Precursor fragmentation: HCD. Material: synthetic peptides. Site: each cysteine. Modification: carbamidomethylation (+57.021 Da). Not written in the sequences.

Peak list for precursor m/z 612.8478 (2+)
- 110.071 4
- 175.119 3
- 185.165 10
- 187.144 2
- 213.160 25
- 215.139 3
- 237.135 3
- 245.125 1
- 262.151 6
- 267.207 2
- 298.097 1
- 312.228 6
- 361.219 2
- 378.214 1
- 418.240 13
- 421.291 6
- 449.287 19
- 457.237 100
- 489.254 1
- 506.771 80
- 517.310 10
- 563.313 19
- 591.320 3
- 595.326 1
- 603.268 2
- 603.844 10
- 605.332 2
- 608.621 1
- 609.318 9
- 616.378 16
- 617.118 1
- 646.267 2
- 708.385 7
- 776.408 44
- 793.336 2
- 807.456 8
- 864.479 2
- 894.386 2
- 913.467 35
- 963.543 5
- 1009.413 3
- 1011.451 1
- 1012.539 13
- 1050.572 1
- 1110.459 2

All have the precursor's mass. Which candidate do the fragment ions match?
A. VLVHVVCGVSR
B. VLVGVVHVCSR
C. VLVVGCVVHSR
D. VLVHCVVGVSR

D, sequence VLVHCVVGVSR. For the b and y ions, the match counts are 17 for A, 11 for B, 11 for C and 21 for D.

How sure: 0.99
Ion assignments: 110.07 (imm. H), 175.12 (y1), 185.17 (a2), 213.16 (b2), 237.14 (internal VH), 245.13 (y2-NH3), 262.15 (y2), 298.10 (internal HC), 312.23 (b3), 361.22 (y3), 418.24 (y4), 421.29 (a4), 449.29 (b4), 457.24 (y8++), 506.77 (y9++), 517.31 (y5), 563.31 (y10++), 603.84 (prec-H2O++), 609.32 (b5), 616.38 (y6), 708.39 (b6), 776.41 (y7), 807.46 (b7), 864.48 (b8), 913.47 (y8), 963.54 (b9), 1012.54 (y9), 1050.57 (b10)